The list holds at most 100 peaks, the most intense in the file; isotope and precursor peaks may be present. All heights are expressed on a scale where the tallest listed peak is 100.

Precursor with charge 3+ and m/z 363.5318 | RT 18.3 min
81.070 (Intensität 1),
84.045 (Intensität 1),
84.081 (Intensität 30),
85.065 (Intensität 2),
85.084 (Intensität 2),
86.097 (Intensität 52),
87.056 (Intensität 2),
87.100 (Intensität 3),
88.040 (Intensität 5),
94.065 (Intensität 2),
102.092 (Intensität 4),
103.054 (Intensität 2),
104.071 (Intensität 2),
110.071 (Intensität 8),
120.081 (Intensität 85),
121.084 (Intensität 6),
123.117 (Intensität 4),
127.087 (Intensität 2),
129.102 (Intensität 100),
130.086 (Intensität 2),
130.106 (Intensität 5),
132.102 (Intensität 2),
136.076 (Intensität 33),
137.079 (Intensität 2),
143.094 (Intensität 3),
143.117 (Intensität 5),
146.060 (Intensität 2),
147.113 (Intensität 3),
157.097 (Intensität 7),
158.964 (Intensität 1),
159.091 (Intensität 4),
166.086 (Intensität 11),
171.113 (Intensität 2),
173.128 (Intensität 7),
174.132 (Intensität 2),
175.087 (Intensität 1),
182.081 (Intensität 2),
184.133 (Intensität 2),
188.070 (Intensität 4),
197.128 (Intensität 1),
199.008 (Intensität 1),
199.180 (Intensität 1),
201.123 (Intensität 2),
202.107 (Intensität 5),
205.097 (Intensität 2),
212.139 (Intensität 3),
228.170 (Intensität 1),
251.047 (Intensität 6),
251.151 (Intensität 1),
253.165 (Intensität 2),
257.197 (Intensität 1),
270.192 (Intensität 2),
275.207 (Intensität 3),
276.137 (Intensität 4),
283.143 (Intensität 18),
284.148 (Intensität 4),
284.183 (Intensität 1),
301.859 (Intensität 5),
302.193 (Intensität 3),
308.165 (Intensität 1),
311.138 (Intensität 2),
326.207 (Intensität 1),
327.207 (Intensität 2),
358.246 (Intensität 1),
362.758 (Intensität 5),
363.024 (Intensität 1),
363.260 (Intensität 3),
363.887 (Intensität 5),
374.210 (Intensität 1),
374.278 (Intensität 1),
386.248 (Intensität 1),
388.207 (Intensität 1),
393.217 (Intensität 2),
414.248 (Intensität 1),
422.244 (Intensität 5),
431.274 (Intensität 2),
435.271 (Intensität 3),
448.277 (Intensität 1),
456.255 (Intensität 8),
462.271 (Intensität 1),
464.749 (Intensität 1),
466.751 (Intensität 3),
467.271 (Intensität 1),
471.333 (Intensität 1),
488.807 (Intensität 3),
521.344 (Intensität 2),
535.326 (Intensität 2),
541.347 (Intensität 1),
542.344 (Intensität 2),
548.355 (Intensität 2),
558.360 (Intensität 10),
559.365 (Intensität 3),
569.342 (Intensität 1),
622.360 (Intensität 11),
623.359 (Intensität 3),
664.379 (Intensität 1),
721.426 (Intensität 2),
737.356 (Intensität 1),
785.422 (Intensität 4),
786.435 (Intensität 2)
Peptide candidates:
1. GVFYSIM(+15.99)KK: 0.99
PTMs: oxidation on M7
Error: -0.0 ppm
Bond coverage: 7 of 8
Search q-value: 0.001
From protein: Deubiquitinating protein VCPIP1 (VCPIP1, Q96JH7)
Residues: 922-930
Order not fixed by the main ion series: G1-V2
Marked peaks:
84.081,imm K-NH3
85.084,imm K-NH3 isotope
86.097,imm L/I
87.100,imm L/I isotope
120.081,imm F
121.084,imm F isotope
129.102,a2
130.086,y1-NH3
130.106,a2 isotope
136.076,imm Y
137.079,imm Y isotope
147.113,y1
157.097,b2
173.128,int SI-CO
174.132,int SI-CO isotope
201.123,int SI
257.197,y2-H2O
275.207,y2
276.137,int M(+15.99)K
283.143,int FY-CO
284.148,int FY-CO isotope
311.138,int FY
358.246,y3-CH4SO
393.217,y6++
422.244,y3
466.751,y7++
471.333,y4-CH4SO
535.326,y4
558.360,y5-CH4SO
559.365,y5-CH4SO isotope
622.360,y5
623.359,y5 isotope
721.426,y6-CH4SO
785.422,y6
786.435,y6 isotope

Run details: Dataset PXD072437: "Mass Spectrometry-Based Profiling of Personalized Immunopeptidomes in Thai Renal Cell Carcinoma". Species: Homo sapiens. Experimental condition: material: kidney tumour tissue; clinical group: renal cell carcinoma; extract: HLA class I immunopeptides (W6/32 immunoprecipitation); fraction: 3. The samples were not digested with a protease. The mass spectrometer used for acquisition was Q Exactive HF.